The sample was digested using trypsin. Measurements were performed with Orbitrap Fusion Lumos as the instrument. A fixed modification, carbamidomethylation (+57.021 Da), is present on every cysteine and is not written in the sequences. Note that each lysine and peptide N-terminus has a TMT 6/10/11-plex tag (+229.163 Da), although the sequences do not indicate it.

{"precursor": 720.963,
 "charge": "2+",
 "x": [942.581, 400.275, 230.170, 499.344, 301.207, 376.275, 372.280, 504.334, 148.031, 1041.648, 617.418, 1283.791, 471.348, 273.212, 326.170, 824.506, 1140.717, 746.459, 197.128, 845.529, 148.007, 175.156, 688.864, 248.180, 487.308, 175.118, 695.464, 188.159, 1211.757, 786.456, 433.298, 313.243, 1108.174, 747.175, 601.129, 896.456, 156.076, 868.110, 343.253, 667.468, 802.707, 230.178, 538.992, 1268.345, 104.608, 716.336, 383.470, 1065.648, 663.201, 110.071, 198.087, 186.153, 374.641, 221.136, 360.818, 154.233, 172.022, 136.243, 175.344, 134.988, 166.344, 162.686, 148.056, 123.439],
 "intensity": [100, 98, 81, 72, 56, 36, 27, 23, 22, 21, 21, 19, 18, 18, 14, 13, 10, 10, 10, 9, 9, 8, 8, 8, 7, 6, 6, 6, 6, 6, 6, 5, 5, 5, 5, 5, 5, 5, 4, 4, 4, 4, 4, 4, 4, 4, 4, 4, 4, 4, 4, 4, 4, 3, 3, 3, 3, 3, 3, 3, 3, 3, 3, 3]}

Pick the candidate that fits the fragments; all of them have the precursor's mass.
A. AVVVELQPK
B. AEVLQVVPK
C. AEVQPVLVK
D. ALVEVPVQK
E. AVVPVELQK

E fits best. Matched fragment ions of the b and y series: 8 for A, 4 for B, 4 for C, 5 for D and 14 for E.

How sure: 99%
Annotation: 376.275 y_1+ +K, 504.334 y_2+ +Q, 617.418 y_3+ +L, 746.459 y_4+ +E, 845.529 y_5+ +V, 942.581 y_6+ +P, 1041.648 y_7+ +V, 1140.717 y_8+ +V, 301.207 b_1+ +A, 400.275 b_2+ +V, 499.344 b_3+ +V, 695.464 b_5+ +PV, 824.506 b_6+ +E, 1065.648 b_8+ +LQ, 487.308 y_2-NH3+, 273.212 a_1+, 372.280 a_2+, 471.348 a_3+, 667.468 a_5+, 197.128 internal-VP, 326.170 internal-PVE, 230.170 intact tag